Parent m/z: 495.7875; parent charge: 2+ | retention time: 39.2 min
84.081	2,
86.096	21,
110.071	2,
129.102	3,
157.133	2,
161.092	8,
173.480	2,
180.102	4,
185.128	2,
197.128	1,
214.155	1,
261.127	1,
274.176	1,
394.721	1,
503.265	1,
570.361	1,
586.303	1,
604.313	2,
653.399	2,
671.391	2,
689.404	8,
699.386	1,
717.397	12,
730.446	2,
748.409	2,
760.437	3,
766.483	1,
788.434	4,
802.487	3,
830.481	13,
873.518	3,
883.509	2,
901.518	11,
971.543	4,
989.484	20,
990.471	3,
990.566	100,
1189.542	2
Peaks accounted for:
* 161.092 = y2
* 274.176 = y3
* 730.446 = y7
* 261.127 = b2
* 503.265 = b4
* 604.313 = b5
* 717.397 = b6
* 830.481 = b7
* 901.518 = b8
* 197.128 = b2-CH4SO
* 586.303 = b5-H2O
* 653.399 = b6-CH4SO
* 699.386 = b6-H2O
* 766.483 = b7-CH4SO
* 883.509 = b8-H2O
* 689.404 = a6
* 802.487 = a7
* 873.518 = a8
* 990.566 = precursor
* 84.081 = Imm-K-NH3
* 86.096 = Imm-L/I
Putative IDs:
* LM[Oxidation]KNTIIAA (confidence 99%)
Mods: oxidation on M2; Matched intensity: 77%; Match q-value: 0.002; From protein: Bifunctional methylenetetrahydrofolate dehydrogenase/cyclohydrolase, mitochondrial (MTHFD2, P13995); Protein positions: 320-328

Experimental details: Derived from Homo sapiens. Conditions of this sample: run type: fraction series; strain: SK-N-MC expressing HLA-A*02:01; material: cells; health: Ewing sarcoma; treatment: untreated; extract: HLA class I peptides (bb7.2 immunoprecipitation); fraction: 7. Take into account that no protease digestion was applied to these peptides. Which instrument? Orbitrap Fusion.